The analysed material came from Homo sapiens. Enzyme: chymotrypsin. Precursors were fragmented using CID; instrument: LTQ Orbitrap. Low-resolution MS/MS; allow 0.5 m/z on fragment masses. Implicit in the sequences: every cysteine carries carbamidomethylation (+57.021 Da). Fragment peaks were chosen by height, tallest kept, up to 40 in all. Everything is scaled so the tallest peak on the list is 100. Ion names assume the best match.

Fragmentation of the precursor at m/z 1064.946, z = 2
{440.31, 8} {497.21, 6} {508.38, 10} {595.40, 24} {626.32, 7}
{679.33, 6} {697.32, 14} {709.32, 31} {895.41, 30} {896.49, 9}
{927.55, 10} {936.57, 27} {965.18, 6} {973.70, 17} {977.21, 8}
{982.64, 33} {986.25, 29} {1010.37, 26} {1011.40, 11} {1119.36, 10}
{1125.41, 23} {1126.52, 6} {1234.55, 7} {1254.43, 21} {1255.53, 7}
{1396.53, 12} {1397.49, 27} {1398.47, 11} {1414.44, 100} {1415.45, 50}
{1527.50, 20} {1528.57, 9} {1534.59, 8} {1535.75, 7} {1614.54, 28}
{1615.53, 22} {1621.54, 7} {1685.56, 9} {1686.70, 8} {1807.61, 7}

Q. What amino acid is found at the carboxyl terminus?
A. The residue is phenylalanine (F).

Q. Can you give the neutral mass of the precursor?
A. It is 2127.877 Da, since (m/z − 1.00728) × 2 gives that value.

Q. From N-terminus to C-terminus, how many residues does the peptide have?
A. 19 amino acid residues.

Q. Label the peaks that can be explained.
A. y4+ 508.38, y5+ +S 595.40, y6+ +N 709.32, y7+ +W 895.41, y8+ +D 1010.37, y9+ +D 1125.41, y10+ +E 1254.43, y11+ +C 1414.44, y12+ +I 1527.50, y13+ +S 1614.54, y14+ +A 1685.56, y16++ +GE 936.57, b11+ 1119.36, b12+ +D 1234.55, b14+ +WN 1534.59, b15+ +S 1621.54, b17+ +GE 1807.61, b18++ +R 982.64, y11-H2O+ 1396.53, y11-NH3+ 1397.49, y16-H2O++ 927.55, b6-H2O+ 497.21, b8-H2O+ 697.32, b10-H2O+ or y17++ 986.25, y7+ isotope 896.49, y8+ isotope 1011.40, y9+ isotope 1126.52, y10+ isotope 1255.53, y11-NH3+ isotope 1398.47, y11+ isotope 1415.45, y12+ isotope 1528.57, b14+ isotope 1535.75, y13+ isotope 1615.53, y14+ isotope 1686.70

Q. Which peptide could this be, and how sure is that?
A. SAVGEASICEDDWNSGERF
Chance of being right: 99%

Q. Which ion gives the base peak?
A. The signal at m/z 1414.44 corresponds to y11+, namely the last 11 residues (CEDDWNSGERF), charge 1+.